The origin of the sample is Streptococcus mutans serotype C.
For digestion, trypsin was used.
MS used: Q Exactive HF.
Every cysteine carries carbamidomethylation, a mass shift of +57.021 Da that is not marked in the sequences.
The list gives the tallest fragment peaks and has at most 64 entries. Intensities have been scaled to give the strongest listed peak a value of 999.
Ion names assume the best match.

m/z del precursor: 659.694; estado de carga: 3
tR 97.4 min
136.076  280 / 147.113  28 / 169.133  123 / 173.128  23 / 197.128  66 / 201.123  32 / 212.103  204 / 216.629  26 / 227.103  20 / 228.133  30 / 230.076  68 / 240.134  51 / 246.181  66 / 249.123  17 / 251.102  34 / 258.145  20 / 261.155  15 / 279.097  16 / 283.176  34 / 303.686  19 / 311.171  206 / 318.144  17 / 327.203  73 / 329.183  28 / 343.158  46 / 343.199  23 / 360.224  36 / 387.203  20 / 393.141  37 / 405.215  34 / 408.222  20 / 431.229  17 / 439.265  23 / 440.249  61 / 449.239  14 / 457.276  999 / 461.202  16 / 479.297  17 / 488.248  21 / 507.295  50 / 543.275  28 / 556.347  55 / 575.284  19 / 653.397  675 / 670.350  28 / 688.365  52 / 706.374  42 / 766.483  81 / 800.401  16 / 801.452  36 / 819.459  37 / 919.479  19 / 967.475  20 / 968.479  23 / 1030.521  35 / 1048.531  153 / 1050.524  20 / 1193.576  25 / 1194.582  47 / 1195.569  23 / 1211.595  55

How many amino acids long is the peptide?
Residues: 17.

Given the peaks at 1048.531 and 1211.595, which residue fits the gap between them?
Difference 163.064, in line with tyrosine (Y) (residue mass 163.063).

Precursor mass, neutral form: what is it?
1976.060 Da. Working: subtract the proton mass 1.00728 from the m/z, then multiply by 3.

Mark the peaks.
[(147.113, "y1 +K"), (246.181, "y2 +V"), (360.224, "y3 +N"), (457.276, "y4 +P"), (556.347, "y5 +V"), (653.397, "y6 +P"), (327.203, "y6++"), (766.483, "y7 +L"), (258.145, "b2 +EK"), (405.215, "b3 +F"), (706.374, "b6 +TSL"), (819.459, "b7 +L"), (1048.531, "b9 +ND"), (1211.595, "b10 +Y"), (343.199, "y3-NH3"), (439.265, "y4-H2O"), (440.249, "y4-NH3"), (240.134, "b2-H2O"), (387.203, "b3-H2O"), (488.248, "b4-H2O"), (575.284, "b5-H2O"), (688.365, "b6-H2O"), (801.452, "b7-H2O"), (1030.521, "b9-H2O"), (1193.576, "b10-H2O"), (169.133, "int. PV-CO"), (173.128, "int. SL-CO"), (197.128, "int. PV"), (201.123, "int. SL"), (212.103, "int. PN"), (228.133, "int. LN"), (230.076, "int. ND"), (249.123, "int. FT"), (251.102, "int. DY-CO"), (279.097, "int. DY"), (311.171, "int. VPN"), (393.141, "int. NDY"), (408.222, "int. PVPN"), (449.239, "int. FTSL"), (507.295, "int. PVPNV"), (136.076, "immonium Y")]

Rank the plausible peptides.
EKFTSLLNDYLPVPNVK, probability 99%

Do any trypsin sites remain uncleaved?
Missed cleavage count: 1; located after K2.

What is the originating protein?
Fructokinase (IGS65_009250, A0AAX1K2U0), residues 249 to 265.

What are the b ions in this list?
b2, b3, b6, b7, b9 and b10.

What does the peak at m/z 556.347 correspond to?
It is y5 at m/z 556.347: the last 5 residues (VPNVK), charge 1+.